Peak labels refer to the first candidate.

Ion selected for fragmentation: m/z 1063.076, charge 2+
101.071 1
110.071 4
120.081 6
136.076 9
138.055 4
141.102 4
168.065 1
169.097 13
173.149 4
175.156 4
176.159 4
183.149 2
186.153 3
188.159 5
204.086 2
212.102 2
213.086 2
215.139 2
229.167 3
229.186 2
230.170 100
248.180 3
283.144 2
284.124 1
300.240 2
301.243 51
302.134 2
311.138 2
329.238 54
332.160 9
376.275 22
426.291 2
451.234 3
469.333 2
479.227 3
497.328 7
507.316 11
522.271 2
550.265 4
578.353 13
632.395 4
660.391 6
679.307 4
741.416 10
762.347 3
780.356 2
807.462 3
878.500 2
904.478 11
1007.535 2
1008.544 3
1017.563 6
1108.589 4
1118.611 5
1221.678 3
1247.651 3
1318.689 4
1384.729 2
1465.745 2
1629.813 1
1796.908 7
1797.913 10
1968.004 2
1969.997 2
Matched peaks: F immonium = 120.08; Y immonium = 136.08; int PA-CO = 141.10; int PA = 169.10; int TL = 215.14; intact tag = 230.17; int YF-CO = 283.14; int AET-H2O = 284.12; a1 = 301.24; int AET = 302.13; int YF = 311.14; b1 = 329.24; int PAY = 332.16; y1 = 376.28; b2 = 426.29; a3 = 469.33; int PAYF = 479.23; b3 = 497.33; y2 = 507.32; int PAYFA = 550.27; y3 = 578.35; a4 = 632.40; b4 = 660.39; int PAYFAE = 679.31; y4 = 741.42; b5 = 807.46; b6 = 878.50; y5 = 904.48; b7 = 1007.54; b7 M+1 = 1008.54; y6 = 1017.56; b8 = 1108.59; y7 = 1118.61; b9 = 1221.68; y8 = 1247.65; y9 = 1318.69; b10 = 1384.73; y10 = 1465.75; y13 = 1796.91; y13 M+1 = 1797.91
Candidate: [+229.1629]-VPAYFAETLYYAMK[+229.1629] - 0.99
PTMs: a TMT 6/10/11-plex tag on the N-terminus and a TMT 6/10/11-plex tag on K14; Matched intensity: 87%; Bonds covered: 13 of 13; Protein match: Annexin (anxa5b, A0A669ERB2); Organism: Oreochromis niloticus; Precursor neutral mass: 2124.137 Da; Termini: one end was not made by the enzyme; Stretches of unproven order: none

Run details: Sample source (organism): Oreochromis niloticus niloticus. Sample conditions: fraction: 10. Enzyme used for proteolysis: trypsin. Spectra were recorded on Q Exactive using HCD fragmentation.